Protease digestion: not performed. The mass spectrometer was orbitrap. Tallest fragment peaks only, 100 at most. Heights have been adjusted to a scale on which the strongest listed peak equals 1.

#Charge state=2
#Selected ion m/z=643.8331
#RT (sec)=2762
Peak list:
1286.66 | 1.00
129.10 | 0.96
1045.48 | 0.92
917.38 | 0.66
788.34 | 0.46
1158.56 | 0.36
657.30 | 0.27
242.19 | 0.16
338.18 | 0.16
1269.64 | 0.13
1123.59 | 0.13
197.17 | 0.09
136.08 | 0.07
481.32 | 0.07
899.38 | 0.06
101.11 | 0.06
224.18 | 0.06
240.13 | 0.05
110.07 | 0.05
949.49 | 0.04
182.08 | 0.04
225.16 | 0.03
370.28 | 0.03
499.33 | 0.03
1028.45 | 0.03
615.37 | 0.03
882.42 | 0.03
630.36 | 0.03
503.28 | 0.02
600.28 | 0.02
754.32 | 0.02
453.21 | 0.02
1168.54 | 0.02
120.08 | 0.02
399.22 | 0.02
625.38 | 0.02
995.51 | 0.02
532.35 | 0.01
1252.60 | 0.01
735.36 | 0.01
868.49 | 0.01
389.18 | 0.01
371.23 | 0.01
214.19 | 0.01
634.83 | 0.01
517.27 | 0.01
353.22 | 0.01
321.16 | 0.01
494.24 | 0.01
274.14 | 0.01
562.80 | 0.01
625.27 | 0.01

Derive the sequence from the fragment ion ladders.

Taking the precursor at m/z 643.8331 with its charge of 2+, we get a neutral mass of 1285.652 Da.

We read the y series from the C-terminus, starting from water plus a proton (19.018):
y1 182.08: +163.06 = Y
y2 338.18: +156.10 = R
y3 453.21: +115.03 = D
y4 600.28: +147.07 = F
y5 657.30: +57.02 = G
y6 788.34: +131.04 = M
y7 917.38: +129.04 = E
y8 1045.48: +128.10 = K
y9 1158.56: +113.08 = L/I
From the end of the y ladder to the whole peptide (MH+): 128.10 = K

Reading from the N-terminal end, the b series starts at a proton (1.007):
b2 242.19: +241.18 = a gap that may be K + L/I (this step gives no order)
b3 370.28: +128.09 = K
b4 499.33: +129.05 = E
b5 630.36: +131.03 = M
b ion 949.49: +319.13 = an unassigned stretch
Last b ion to MH+ minus water: 319.16 = a gap that may be R + Y (this step gives no order)

Matched peptide: KLKEMGFDRY. Calculated mass: 1285.649 Da. These steps cannot tell L from I.

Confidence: 99%
Assignments: 182.08 (y1) | 338.18 (y2) | 453.21 (y3) | 600.28 (y4) | 657.30 (y5) | 788.34 (y6) | 917.38 (y7) | 1045.48 (y8) | 1158.56 (y9) | 242.19 (b2) | 370.28 (b3) | 499.33 (b4) | 630.36 (b5) | 949.49 (b8) | 321.16 (y2-NH3) | 899.38 (y7-H2O) | 1028.45 (y8-NH3) | 224.18 (b2-H2O) | 225.16 (b2-NH3) | 481.32 (b4-H2O) | 101.11 (a1) | 214.19 (a2) | 634.83 (p-H2O++) | 1286.66 (p) | 353.22 (LKE-H2O internal) | 371.23 (LKE internal) | 389.18 (KEM internal) | 120.08 (immonium F) | 136.08 (immonium Y)